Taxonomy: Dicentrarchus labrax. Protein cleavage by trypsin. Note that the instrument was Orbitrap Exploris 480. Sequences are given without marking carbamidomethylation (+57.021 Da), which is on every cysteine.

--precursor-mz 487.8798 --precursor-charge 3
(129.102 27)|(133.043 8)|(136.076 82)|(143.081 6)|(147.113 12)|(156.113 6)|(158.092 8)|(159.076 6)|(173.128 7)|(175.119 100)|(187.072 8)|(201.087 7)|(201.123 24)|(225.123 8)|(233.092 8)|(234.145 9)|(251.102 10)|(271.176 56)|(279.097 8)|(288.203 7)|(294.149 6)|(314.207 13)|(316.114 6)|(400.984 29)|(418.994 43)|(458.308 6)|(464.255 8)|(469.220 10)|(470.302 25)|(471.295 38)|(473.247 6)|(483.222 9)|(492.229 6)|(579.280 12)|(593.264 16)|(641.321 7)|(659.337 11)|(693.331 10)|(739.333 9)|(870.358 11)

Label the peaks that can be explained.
{"y1-H2O": 129.102, "C(cam) immonium": 133.043, "Y immonium": 136.076, "y1": 147.113, "y2": 234.145, "a2": 251.102, "b2": 279.097, "internal-DAE": 316.114, "y8-H2O^2": 483.222, "y8^2": 492.229, "y6": 739.333, "y7": 870.358}

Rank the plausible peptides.
- YDAELMCHAHSK, probability 99%

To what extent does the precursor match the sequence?
By calculation the m/z is 487.8798, which means an error of -0.1 ppm.

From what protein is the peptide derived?
Di-N-acetylchitobiase (ctbs, A0A8C4NX33), residues 66 to 77.

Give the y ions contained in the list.
y1, y2, y6, y7 and y8.

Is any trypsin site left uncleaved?
No site was missed.